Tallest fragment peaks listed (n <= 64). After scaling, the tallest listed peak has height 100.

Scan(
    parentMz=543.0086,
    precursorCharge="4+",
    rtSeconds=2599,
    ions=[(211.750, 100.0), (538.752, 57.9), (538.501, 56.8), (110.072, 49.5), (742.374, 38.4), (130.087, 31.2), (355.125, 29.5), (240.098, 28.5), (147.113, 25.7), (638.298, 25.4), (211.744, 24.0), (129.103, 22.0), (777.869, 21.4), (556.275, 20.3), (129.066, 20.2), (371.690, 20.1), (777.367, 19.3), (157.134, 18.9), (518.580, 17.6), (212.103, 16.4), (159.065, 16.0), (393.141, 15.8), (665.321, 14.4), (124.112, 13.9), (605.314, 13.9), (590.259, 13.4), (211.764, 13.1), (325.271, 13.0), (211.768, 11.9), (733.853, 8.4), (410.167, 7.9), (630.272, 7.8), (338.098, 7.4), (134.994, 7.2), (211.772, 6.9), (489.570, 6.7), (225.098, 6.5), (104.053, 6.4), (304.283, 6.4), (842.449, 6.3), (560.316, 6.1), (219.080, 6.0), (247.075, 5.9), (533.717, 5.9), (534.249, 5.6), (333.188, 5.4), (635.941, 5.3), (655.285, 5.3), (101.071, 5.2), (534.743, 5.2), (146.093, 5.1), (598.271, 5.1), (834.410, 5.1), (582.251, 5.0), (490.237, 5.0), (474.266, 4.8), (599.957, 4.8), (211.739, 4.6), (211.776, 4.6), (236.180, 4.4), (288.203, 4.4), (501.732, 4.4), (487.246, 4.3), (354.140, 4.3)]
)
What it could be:
1) QQDMISHDELMVHEETVK (prob. 99%)
Modifications: none; Precursor mass error: +8.1 ppm; Bond coverage: 9 of 17; Protein: Zinc finger protein 148 (ZNF148, Q9UQR1); Order taken from the database: D8-V12, E14-V17
Peaks accounted for:
ion	m/z
a1	101.071
M immonium	104.053
H immonium	110.072
y1-H2O	129.103
y1-NH3	130.087
y1	147.113
internal DM-CO	219.080
internal SH	225.098
b2-NH3	240.098
internal DM	247.075
b3-H2O	354.140
b3-NH3	355.125
y6++	371.690
y12+++	489.570
y13+++	518.580
b9-H2O++	533.717
parent-H2O++++	538.501
parent-NH3++++	538.752
y14+++	556.275
b10-H2O++	590.259
b5-H2O	598.271
y15+++	599.957
y5	605.314
y16+++	638.298
y11++	665.321
y12++	733.853
y6	742.374
y13++	777.367
y13++ 13C	777.869

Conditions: Taxonomy: Homo sapiens. Sample details: strain: U2OS; material: cells; extract: SUMO-modified peptides enriched; method: Q Exactive HF, fractionated; fraction: fraction 1. Cleavage enzyme: trypsin. These are HCD spectra.